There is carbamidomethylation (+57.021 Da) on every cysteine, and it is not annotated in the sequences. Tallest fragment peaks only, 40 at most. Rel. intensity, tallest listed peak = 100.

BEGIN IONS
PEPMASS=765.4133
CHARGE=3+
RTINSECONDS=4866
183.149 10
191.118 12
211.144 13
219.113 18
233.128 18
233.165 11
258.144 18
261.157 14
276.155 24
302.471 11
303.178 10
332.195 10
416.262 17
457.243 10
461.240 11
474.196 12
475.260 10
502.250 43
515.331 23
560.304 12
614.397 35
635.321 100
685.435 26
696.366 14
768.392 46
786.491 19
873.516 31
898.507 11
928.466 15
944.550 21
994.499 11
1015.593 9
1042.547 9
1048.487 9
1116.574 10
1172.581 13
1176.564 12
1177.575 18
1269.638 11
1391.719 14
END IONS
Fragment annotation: 276.155 -> y2 | 1391.719 -> y11 | 696.366 -> y11(2+) | 1042.547 -> y17(2+) | 211.144 -> b2 | 258.144 -> y2-H2O | 457.243 -> b4-H2O | 183.149 -> a2
Ranking: {"LPYTIITTPPLKDFSLW(+31.99)EK": "35%", "another sequence or form": "65%"}
Neutral mass: 2293.218 Da

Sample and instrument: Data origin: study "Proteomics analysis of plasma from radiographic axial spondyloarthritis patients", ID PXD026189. The material is from Homo sapiens. Sample details: material: depleted plasma; time: baseline; treatment: none (pre-treatment); clinical group: axial spondyloarthritis, non-responder. Digestion was done with trypsin. What were the spectra measured on? Q Exactive HF.